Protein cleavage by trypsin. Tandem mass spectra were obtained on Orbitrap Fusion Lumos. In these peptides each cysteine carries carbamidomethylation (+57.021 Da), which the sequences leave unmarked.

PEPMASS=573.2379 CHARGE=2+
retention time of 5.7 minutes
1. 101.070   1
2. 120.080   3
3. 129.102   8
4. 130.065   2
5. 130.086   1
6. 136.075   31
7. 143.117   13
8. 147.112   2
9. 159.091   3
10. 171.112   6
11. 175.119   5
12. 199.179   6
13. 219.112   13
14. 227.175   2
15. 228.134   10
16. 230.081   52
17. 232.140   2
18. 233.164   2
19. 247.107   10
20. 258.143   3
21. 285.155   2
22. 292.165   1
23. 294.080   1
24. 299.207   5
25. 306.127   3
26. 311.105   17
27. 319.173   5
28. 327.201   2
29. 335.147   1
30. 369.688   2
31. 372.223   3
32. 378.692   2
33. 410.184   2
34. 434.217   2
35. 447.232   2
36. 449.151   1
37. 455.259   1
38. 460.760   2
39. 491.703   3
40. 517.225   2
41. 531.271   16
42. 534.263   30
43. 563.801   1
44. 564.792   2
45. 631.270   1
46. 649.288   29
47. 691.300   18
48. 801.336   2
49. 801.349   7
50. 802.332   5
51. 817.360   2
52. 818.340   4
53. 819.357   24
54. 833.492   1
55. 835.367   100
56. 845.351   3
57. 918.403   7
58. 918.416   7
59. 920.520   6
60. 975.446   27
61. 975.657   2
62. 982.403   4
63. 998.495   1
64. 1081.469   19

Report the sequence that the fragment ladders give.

The neutral mass is 1144.461 Da for the 2+ precursor at m/z 573.2379.

Here is the y series, read from the C-terminus and starting from water plus a proton (19.018):
y1 175.119: +156.101 = R
y2 232.140: +57.021 = G
y3 319.173: +87.033 = S
y4 447.232: +128.059 = Q
y5 534.263: +87.031 = S
y6 649.288: +115.025 = D
y7 835.367: +186.079 = W
y8 982.403: +147.036 = M(+15.99)
From the last y ion to the whole peptide (MH+): 163.07 = Y

YM(ox)WDSQSGR is the matched peptide, and its calculated mass is 1144.461 Da.

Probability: 0.99
Peak identities: 101.07 -> imm Q; 136.08 -> imm Y; 159.09 -> imm W; 175.12 -> y(1); 232.14 -> y(2); 247.11 -> b(2)-CH4SO; 311.11 -> b(2); 319.17 -> y(3); 447.23 -> y(4); 449.15 -> int. M(ox)WD; 491.70 -> y(8)^2+; 534.26 -> y(5); 649.29 -> y(6); 817.36 -> y(7)-H2O; 818.34 -> y(7)-NH3; 835.37 -> y(7); 918.40 -> y(8)-CH4SO; 982.40 -> y(8)